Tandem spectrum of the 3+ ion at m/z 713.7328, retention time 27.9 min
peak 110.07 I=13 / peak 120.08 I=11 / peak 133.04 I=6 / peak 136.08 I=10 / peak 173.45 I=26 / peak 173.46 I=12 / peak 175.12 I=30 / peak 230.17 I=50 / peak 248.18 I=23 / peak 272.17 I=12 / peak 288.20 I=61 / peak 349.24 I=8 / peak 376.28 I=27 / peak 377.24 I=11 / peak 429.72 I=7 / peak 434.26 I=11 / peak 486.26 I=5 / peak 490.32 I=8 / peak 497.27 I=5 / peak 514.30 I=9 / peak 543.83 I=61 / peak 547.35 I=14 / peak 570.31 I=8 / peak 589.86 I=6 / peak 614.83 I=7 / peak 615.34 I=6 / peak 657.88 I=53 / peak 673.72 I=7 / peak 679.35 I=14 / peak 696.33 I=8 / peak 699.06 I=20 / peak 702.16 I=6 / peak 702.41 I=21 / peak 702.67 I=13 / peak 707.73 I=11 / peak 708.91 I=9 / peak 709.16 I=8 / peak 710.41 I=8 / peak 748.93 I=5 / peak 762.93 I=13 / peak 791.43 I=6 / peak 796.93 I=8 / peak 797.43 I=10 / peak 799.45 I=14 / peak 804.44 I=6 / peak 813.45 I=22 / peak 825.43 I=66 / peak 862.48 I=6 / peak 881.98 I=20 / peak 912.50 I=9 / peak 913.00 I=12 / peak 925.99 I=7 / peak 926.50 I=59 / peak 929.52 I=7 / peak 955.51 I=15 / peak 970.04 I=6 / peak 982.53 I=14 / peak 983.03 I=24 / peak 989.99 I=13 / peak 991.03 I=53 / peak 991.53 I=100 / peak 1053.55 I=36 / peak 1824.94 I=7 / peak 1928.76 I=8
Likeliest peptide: [TMT6plex]-FGIYDIDNK[TMT6plex]TPELR
Confidence: 99%
Molecular formula: C92[13C]8H157N21[15N]2O28; Backbone bonds with an ion: 10 of 13; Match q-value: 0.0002; Species: Homo sapiens; Neutral mass: 2138.177 Da; Order not shown by the fragments: I6-D7, N8-K9, P11-E12
Fragment assignments: 120.08 is immonium F | 136.08 is immonium Y | 175.12 is y1 | 230.17 is intact tag | 288.20 is y2 | 349.24 is a1 | 377.24 is b1 | 434.26 is b2 | 497.27 is y4-NH3 | 514.30 is y4 | 543.83 is y7++ | 547.35 is b3 | 615.34 is y5 | 657.88 is y9++ | 707.73 is prec-H2O+++ | 710.41 is b4 | 762.93 is b9++ | 796.93 is y11++ | 797.43 is y11++ isotope | 804.44 is b10-H2O++ | 813.45 is b10++ | 825.43 is b5 | 881.98 is y13++ | 926.50 is b12++ | 983.03 is b13++ | 1053.55 is b7

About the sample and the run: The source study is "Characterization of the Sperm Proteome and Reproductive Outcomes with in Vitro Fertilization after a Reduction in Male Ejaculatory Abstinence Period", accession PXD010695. The sample was taken from Homo sapiens. Conditions of this sample: material: sperm from semen; clinical group: normal. The peptides result from digestion with trypsin. Instrument: Orbitrap Fusion (fragmentation by HCD).